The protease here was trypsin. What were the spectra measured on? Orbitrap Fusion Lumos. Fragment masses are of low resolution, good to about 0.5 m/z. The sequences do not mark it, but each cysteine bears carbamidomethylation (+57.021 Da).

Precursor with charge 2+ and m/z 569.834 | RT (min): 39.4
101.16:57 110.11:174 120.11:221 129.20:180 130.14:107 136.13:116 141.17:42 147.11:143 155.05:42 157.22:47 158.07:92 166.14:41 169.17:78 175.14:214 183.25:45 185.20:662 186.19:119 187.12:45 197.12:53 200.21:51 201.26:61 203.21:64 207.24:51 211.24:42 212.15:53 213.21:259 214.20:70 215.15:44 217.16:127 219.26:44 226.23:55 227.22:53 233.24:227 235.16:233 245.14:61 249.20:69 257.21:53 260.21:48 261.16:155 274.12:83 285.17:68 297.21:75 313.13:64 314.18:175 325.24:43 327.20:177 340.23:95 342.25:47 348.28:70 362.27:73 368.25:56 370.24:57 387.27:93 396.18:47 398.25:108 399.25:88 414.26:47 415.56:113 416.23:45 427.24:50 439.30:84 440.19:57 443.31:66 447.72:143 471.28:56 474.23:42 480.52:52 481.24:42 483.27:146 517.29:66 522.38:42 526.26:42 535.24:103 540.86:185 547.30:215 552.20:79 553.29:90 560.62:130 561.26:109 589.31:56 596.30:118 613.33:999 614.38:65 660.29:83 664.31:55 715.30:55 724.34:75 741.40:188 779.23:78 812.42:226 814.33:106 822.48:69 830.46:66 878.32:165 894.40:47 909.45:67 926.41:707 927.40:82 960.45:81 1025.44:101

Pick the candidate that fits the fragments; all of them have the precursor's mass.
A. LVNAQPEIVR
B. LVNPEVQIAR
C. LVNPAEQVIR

A, that is, LVNAQPEIVR. Matched b and y ions: 12 for A, 8 for B and 8 for C.

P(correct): 99%
Interpreted peaks: 158.07 -> y1-NH3, 175.14 -> y1, 185.20 -> a2, 213.21 -> b2, 257.21 -> y2-NH3, 274.12 -> y2, 327.20 -> b3, 387.27 -> y3, 398.25 -> b4, 526.26 -> b5, 596.30 -> y5-NH3, 613.33 -> y5, 614.38 -> y5+i, 741.40 -> y6, 812.42 -> y7, 909.45 -> y8-NH3, 926.41 -> y8, 927.40 -> y8+i, 1025.44 -> y9